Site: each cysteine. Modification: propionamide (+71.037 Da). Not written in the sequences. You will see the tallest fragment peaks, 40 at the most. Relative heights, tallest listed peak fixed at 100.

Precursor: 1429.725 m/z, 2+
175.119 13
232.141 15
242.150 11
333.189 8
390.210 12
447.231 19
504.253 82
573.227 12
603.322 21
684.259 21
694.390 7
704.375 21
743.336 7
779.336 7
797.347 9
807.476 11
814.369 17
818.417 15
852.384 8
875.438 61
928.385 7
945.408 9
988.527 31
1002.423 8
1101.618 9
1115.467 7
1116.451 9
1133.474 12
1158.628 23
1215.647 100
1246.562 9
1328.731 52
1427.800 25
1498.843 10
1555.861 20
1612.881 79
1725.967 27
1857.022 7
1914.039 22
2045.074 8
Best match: IQGGEGSNAMGMIGGAVIGGLLGNTVGGGTGR (99%)
Elemental formula: C117H200N38O41S2
Share of listed intensity explained: 92%
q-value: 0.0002
Measured neutral mass: 2857.435 Da
Residues whose order the peaks leave open: I1-Q2, G3-N8
Annotated peaks: 175.119 y1 | 232.141 y2 | 242.150 b2 | 333.189 y3 | 390.210 y4 | 447.231 y5 | 504.253 y6 | 603.322 y7 | 704.375 y8 | 743.336 b8 | 797.347 b9-NH3 | 814.369 b9 | 818.417 y9 | 875.438 y10 | 928.385 b10-NH3 | 945.408 b10 | 988.527 y11 | 1002.423 b11 | 1101.618 y12 | 1115.467 b12-H2O | 1116.451 b12-NH3 | 1133.474 b12 | 1158.628 y13 | 1215.647 y14 | 1246.562 b13 | 1328.731 y15 | 1427.800 y16 | 1498.843 y17 | 1555.861 y18 | 1612.881 y19 | 1725.967 y20 | 1857.022 y21 | 1914.039 y22 | 2045.074 y23

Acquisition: The protease here was trypsin. MS used: Q Exactive.